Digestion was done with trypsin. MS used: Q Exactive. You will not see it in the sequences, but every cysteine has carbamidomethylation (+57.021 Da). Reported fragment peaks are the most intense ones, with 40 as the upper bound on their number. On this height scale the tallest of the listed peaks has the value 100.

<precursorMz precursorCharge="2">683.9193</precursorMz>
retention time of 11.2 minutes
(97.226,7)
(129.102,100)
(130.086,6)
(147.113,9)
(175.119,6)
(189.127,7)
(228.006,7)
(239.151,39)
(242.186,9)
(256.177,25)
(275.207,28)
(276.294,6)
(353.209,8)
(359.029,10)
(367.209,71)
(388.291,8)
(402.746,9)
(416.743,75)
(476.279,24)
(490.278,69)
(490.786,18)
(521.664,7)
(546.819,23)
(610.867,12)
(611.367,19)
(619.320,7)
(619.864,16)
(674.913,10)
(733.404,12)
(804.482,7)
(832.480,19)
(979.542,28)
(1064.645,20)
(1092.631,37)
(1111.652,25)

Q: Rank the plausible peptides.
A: VRPVSGHVFLKK (confident)

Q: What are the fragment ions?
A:
129.102: y1-H2O
416.743: b8++
367.209: b7++
490.278: b9++
239.151: b2-NH3
1092.631: b10
979.542: b9
275.207: y2
256.177: b2
1111.652: y10
546.819: b10++
832.480: b8
610.867: b11++
733.404: b7
674.913: p-H2O++
147.113: y1
242.186: int(LK)
388.291: y3
804.482: a8
130.086: y1-NH3